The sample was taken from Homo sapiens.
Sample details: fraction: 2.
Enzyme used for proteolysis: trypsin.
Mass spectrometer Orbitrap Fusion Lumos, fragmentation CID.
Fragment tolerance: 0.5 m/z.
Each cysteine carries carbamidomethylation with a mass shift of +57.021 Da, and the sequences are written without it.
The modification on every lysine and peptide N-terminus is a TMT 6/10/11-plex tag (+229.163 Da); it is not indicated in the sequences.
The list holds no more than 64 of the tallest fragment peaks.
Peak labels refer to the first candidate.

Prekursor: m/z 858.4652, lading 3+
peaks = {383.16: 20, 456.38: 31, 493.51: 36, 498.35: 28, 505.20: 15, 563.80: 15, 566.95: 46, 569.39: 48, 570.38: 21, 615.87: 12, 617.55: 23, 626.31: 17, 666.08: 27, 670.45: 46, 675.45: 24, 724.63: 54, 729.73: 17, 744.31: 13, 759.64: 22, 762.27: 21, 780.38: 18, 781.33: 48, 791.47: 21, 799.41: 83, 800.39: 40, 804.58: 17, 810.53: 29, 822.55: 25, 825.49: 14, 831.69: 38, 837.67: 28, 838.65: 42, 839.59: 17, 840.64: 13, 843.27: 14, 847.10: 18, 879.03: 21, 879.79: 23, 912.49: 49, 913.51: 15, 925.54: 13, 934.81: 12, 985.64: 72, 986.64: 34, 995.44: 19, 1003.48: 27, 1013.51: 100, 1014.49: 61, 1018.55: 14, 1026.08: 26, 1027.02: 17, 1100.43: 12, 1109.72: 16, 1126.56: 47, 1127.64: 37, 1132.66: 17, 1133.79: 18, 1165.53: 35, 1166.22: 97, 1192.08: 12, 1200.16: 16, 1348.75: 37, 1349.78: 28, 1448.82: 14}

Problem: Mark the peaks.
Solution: 383.16 y3, 498.35 y4, 670.45 y6, 799.41 y7, 912.49 y8, 1013.51 y9, 1126.56 y10, 563.80 y10 2+, 456.38 b2, 838.65 b6, 985.64 b7, 493.51 b7 2+, 1132.66 b8, 1348.75 b10, 724.63 b11 2+, 781.33 b12 2+, 831.69 b13 2+, 1200.16 b20 2+, 666.08 b10-H2O 2+, 822.55 b13-H2O 2+, 879.03 b14-H2O 2+, 810.53 a6, 569.39 y5 or b3, 1003.48 y18 2+ or b16 2+, 800.39 y7 M+1, 839.59 b6 M+1, 913.51 y8 M+1, 986.64 b7 M+1, 1014.49 y9 M+1, 1127.64 y10 M+1, 1349.78 b10 M+1

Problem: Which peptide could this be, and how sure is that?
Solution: LLLGPDFFTDVITIETADHAR - confident

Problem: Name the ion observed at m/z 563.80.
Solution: m/z 563.80 is assigned as y10 2+, that is, the last 10 residues (ITIETADHAR), charge 2+.

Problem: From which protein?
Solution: Major vault protein (MVP, Q14764), residues 516 to 536.

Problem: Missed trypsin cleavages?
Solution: Count: 0.